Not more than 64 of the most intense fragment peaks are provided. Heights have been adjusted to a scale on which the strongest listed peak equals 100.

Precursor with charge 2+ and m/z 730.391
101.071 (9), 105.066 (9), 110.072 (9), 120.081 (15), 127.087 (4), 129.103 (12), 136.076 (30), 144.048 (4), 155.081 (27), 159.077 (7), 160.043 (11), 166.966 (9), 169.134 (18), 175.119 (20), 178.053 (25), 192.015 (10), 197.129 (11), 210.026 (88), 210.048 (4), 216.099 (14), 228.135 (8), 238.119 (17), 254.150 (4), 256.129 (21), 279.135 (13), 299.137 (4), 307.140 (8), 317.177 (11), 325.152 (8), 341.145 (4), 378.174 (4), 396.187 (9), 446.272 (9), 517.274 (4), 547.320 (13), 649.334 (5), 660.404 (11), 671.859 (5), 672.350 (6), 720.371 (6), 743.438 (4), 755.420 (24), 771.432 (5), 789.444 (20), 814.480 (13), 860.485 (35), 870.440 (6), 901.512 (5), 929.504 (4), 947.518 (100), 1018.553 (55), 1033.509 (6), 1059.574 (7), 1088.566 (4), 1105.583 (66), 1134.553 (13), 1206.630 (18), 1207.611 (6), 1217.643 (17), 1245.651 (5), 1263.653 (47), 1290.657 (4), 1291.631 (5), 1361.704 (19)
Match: VPGTSASAT(fo)LTGLTR
P(correct): 0.90
PTMs: formylation on T9; Calculated monoisotopic mass: 1458.7678 Da; Explained intensity: 53%; Cleavages seen: 11 of 14; Neutral mass: 1458.767 Da; Stretches of unproven order: V1-P2, G12-T14
Annotation: 175.119 y1 | 446.272 y4 | 547.320 y5 | 660.404 y6 | 789.444 y7 | 860.485 y8 | 947.518 y9 | 1018.553 y10 | 1105.583 y11 | 1206.630 y12 | 1263.653 y13 | 197.129 b2 | 254.150 b3 | 771.432 y7-H2O | 929.504 y9-H2O | 1088.566 y11-NH3 | 1245.651 y13-H2O | 672.350 y14-NH3^2 | 169.134 a2 | 127.087 PG-CO internal | 155.081 PG internal | 159.077 GT internal | 238.119 PGT-H2O internal | 256.129 PGT internal

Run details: The digestion used trypsin. Data acquired on Q Exactive HF.